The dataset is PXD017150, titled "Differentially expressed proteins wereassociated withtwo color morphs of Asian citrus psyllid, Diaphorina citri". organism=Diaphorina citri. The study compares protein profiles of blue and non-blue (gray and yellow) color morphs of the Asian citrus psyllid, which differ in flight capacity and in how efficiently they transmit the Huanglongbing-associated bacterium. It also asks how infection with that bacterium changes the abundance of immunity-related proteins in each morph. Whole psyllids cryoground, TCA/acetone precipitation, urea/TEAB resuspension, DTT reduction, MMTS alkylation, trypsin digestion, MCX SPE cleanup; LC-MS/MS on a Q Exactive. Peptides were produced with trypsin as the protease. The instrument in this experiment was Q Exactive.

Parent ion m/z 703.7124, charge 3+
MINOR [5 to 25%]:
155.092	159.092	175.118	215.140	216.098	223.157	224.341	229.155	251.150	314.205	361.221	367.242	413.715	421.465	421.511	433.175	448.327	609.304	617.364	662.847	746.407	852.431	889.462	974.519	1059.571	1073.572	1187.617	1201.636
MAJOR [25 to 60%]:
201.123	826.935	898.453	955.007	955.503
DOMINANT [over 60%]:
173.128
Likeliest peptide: SLLESQLHQVEVELE(+14.02)SVR (confidence 80%); else SLLE(+14.02)SQLHQVEVELESVR (confidence 5%)
The fragments leave the site open.
Protein match: Paramyosin, long form (LOC103508718, A0A3Q0IRX6)
Neutral mass: 2108.115 Da
Peak assignments, assuming the first: 175.118 [y1+ +R], 361.221 [y3+ +SV], 617.364 [y5+ +LE(+14.02)], 746.407 [y6+ +E], 974.519 [y8+ +EV], 1073.572 [y9+ +V], 1201.636 [y10+ +Q], 898.453 [y15++], 955.007 [y16++ +L], 201.123 [b2+ +SL], 314.205 [b3+ +L], 889.462 [y15-H2O++], 173.128 [a2+], 216.098 [internal SQ], 223.157 [internal LH-CO], 251.150 [internal LH], 955.503 [y16++ 13C]